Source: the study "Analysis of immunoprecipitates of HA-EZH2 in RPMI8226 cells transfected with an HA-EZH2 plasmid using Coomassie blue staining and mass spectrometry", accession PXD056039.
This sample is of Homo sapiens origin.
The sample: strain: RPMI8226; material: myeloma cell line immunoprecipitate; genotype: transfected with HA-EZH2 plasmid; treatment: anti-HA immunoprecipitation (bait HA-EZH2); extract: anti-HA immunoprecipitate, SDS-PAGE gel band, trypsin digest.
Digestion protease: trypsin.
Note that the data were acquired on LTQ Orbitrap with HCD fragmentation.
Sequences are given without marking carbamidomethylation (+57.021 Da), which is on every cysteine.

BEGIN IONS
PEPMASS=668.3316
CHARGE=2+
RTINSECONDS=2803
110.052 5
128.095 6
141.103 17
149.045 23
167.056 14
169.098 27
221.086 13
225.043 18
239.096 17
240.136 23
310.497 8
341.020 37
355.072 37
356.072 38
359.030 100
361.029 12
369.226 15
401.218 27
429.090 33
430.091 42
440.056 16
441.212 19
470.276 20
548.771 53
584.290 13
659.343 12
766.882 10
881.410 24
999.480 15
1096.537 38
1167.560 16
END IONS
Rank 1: APAPAEDVDTPPR
Confidence: probable
Not ruled out: none
Molecular formula: C57H90N16O21
Bond coverage: 5 of 12
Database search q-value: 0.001
Protein: Histone-lysine N-methyltransferase EZH2 (EZH2, Q15910)
Residues: 478-490
Taxon: Homo sapiens
Peptide ends: one end was not made by the enzyme
Stretches of unproven order: A1-P2, A5-D9, P11-R13
Peak assignments: 141.10 (a2) | 169.10 (b2) | 240.14 (b3) | 369.23 (y3) | 470.28 (y4) | 548.77 (y10(2+)) | 584.29 (y11(2+)) | 999.48 (y9) | 1096.54 (y10)